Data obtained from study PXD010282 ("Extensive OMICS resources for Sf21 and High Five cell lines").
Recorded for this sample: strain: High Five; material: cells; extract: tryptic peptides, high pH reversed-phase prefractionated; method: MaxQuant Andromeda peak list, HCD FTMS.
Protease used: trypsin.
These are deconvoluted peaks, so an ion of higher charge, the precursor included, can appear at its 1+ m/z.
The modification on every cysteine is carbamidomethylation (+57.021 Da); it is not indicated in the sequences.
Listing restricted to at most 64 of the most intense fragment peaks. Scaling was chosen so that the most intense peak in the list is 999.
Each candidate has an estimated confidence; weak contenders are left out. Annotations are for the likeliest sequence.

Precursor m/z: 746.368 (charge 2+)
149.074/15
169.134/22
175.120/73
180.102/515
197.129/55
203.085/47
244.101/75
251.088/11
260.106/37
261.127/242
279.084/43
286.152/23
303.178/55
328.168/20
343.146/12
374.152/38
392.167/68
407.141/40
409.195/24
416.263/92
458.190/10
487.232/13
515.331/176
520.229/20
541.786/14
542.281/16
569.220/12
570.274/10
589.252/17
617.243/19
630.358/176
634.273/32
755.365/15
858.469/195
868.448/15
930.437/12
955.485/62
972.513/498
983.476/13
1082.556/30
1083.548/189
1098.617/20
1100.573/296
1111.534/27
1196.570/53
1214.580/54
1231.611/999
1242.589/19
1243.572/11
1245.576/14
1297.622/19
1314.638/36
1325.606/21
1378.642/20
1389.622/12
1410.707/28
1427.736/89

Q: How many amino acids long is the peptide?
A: 12 residues long.

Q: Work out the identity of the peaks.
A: 175.120 [y1 +R], 303.178 [y2 +Q], 416.263 [y3 +L], 515.331 [y4 +V], 630.358 [y5 +D], 858.469 [y7 +ID], 972.513 [y8 +N], 1100.573 [y9 +Q], 1231.611 [y10 +M], 1378.642 [y11 +M[+15.9949]], 261.127 [b2 +IM[+15.9949]], 392.167 [b3 +M], 520.229 [b4 +Q], 634.273 [b5 +N], 286.152 [y2-NH3], 955.485 [y8-NH3], 1082.556 [y9-H2O], 1083.548 [y9-NH3], 541.786 [y9-H2O^2+], 542.281 [y9-NH3^2+], 1214.580 [y10-NH3], 197.129 [b2-CH4SO], 328.168 [b3-CH4SO], 570.274 [b5-CH4SO], 617.243 [b5-NH3], 251.088 [M[+15.9949]M-CO internal], 260.106 [MQ internal], 279.084 [M[+15.9949]M internal], 374.152 [MQN internal], 407.141 [M[+15.9949]MQ internal], 458.190 [NIDD internal], 487.232 [MQNI internal]

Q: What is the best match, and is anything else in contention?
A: IM[+15.9949]MQNIDDVLQR [firm, 99%]

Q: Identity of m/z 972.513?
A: The annotation at m/z 972.513 is y8, which stands for the last 8 residues (NIDDVLQR), charge 1+.

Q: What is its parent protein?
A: SFRICE_008326 (LOC118262887, A0A2H1V148, Spodoptera frugiperda), residues 152 to 163; it is shared, with other genes numbering 1.

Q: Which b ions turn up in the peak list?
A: b2, b3, b4 and b5.

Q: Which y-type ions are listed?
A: y1, y2, y3, y4, y5, y7, y8, y9, y10 and y11.